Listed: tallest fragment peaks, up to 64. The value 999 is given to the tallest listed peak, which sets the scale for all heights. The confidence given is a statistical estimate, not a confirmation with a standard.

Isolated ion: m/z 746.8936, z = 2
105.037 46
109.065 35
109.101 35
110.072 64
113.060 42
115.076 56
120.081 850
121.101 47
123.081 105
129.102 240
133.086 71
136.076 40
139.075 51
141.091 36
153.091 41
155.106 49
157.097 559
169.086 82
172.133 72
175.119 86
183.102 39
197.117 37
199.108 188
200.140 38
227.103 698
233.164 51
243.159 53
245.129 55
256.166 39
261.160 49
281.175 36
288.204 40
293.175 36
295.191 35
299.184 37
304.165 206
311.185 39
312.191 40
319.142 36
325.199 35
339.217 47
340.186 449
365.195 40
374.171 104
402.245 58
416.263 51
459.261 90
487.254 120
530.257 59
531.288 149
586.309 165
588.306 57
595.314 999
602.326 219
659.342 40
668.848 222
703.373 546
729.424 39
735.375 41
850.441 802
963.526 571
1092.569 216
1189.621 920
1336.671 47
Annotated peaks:
120.081 immonium F
129.102 a1
157.097 b1
175.119 y1
199.108 internal PE-CO
227.103 internal PE
233.164 internal LF-CO
245.129 internal FP
261.160 internal LF
288.204 y2
304.165 b2
340.186 internal PEL
374.171 internal FPE
402.245 y3
487.254 internal FPEL
530.257 b4
531.288 y4
586.309 y10-H2O 2+
588.306 internal PELFT
595.314 y10 2+
602.326 y5
659.342 internal PELFTA
668.848 y11 2+
703.373 y6
850.441 y7
963.526 y8
1092.569 y9
1189.621 y10
Shortlist:
- (carb)-LFPELFTAENLR (99%)
Matched intensity: 83%; From protein: BEN domain-containing protein 3 (BEND3, Q5T5X7); Residues: 747-758; Organism: Homo sapiens; Order taken from the database: none

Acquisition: The specimen is from Homo sapiens. Conditions of this sample: strain: U2OS; treatment: hydroxyurea; time: 2 h; extract: His10-SUMO-2 conjugate purification (denaturing). Digestion was done with trypsin. Spectra were acquired by HCD fragmentation.